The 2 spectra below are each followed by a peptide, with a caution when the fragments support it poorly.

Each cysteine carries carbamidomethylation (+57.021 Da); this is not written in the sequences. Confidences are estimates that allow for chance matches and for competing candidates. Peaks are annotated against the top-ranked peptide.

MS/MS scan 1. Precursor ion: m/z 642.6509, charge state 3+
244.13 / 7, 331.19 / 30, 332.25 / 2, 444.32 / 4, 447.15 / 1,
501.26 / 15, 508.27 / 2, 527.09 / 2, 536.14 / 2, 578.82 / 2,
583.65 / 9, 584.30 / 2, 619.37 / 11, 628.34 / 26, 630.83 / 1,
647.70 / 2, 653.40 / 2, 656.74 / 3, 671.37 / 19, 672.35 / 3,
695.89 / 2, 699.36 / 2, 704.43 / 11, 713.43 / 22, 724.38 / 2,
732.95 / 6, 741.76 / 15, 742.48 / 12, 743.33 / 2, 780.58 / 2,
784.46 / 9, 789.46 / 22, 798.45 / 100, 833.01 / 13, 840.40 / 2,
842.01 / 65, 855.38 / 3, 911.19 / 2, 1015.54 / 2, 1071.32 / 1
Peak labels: 244.13 is y2, 331.19 is y3, 444.32 is y4, 501.26 is y5, 671.37 is y7, 742.48 is y8, 1015.54 is y10, 911.19 is b9, 536.14 is b10²⁺, 656.74 is b13²⁺, 713.43 is b14²⁺, 741.76 is b15²⁺, 798.45 is b16²⁺, 842.01 is b17²⁺, 527.09 is b10-H2O²⁺, 583.65 is b11-H2O²⁺, 619.37 is b12-H2O²⁺, 704.43 is b14-H2O²⁺, 732.95 is b15-H2O²⁺, 789.46 is b16-H2O²⁺, 833.01 is b17-H2O²⁺, 672.35 is y7 13C, 743.33 is y8 13C
Interpretation: TN[+0.9840]GHQDSVACLAGLGISPK (prob. 75%); TNGHQ[+0.9840]DSVACLAGLGISPK (prob. 10%)
Localization is not certain.

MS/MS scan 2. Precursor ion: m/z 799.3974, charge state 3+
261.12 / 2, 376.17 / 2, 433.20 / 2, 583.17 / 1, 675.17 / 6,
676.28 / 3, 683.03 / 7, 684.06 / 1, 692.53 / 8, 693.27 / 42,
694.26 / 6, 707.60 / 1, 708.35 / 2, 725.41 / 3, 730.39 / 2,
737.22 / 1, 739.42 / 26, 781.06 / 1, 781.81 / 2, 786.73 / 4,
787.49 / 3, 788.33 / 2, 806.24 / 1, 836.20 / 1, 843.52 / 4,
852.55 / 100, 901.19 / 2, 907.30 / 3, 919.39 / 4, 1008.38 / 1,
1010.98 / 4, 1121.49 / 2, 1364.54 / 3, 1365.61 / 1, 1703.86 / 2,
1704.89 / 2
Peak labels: 261.12 is y2, 376.17 is y3, 693.27 is y6, 919.39 is y8, 907.30 is b8, 1008.38 is b9, 1121.49 is b10, 1364.54 is b12, 683.03 is b12²⁺, 739.42 is b13²⁺, 1703.86 is b15, 852.55 is b15²⁺, 1010.98 is b18²⁺, 675.17 is y6-H2O, 730.39 is b13-H2O²⁺, 786.73 is b14-H2O²⁺, 843.52 is b15-H2O²⁺, 694.26 is y6 13C, 1365.61 is b12 13C, 1704.89 is b15 13C
Interpretation: VGM[+15.9949]QFEQATLQDLLIPGYN[+0.9840]NK (prob. 80%); VGM[+15.9949]QFEQATLQDLLIPGYNN[+0.9840]K (prob. 20%)
Localization is not certain.

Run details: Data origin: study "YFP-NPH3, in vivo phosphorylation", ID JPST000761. This sample is of Arabidopsis thaliana origin. The study maps in vivo phosphorylation sites of the phototropism signalling protein NPH3 in Arabidopsis. YFP-tagged NPH3 was immunoprecipitated from transgenic plants, apparently kept in darkness or exposed to blue light, and analysed by LC-MS/MS. Experimental condition: genotype: transgenic YFP-NPH3; extract: GFP-Trap immunoprecipitate. The digesting enzyme was trypsin. Which instrument? LTQ Orbitrap. Fragment masses are of low resolution, good to about 0.5 m/z.